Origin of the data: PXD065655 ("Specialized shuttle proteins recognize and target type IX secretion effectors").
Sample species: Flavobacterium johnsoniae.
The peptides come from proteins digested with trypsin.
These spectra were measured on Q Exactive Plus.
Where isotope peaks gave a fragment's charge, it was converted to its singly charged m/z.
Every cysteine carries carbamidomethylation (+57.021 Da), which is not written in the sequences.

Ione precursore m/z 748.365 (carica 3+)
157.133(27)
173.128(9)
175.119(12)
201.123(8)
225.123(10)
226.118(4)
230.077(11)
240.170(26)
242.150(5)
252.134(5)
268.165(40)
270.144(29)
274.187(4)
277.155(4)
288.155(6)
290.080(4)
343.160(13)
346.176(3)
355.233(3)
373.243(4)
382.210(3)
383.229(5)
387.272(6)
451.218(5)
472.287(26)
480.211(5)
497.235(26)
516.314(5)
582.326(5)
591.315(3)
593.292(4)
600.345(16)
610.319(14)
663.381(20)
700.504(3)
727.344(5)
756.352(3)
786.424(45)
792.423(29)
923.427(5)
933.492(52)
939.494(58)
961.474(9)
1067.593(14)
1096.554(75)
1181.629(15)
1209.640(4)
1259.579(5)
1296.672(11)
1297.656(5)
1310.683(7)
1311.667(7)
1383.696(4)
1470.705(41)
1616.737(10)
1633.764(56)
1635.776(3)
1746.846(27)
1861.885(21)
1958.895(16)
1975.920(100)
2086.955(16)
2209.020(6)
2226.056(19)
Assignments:
mz,ion
175.119,y(1)
230.077,int(ND)
240.170,a(2)
268.165,b(2)
274.187,y(2)
277.155,int(IY)
290.080,int(CE)
343.160,int(NDI)
382.210,b(3)
387.272,y(3)
480.211,b(4)-NH3
497.235,b(4)
516.314,y(4)
582.326,a(5)
591.315,y(9) 2+
593.292,b(5)-NH3
610.319,b(5)
663.381,y(5)
727.344,y(11)-NH3 2+
756.352,b(6)-NH3
792.423,y(6)
939.494,y(7)
1067.593,y(8)
1181.629,y(9)
1310.683,y(10)
1470.705,y(11)
1616.737,y(12)-NH3
1633.764,y(12)
1746.846,y(13)
1861.885,y(14)
1958.895,y(15)-NH3
1975.920,y(15)
2086.955,y(16)-NH3
Candidate sequences:
1) [Delta:H(2)C(2)]-IQNDIYCENKFEFELVR (0.55)
Measured neutral mass: 2242.073 Da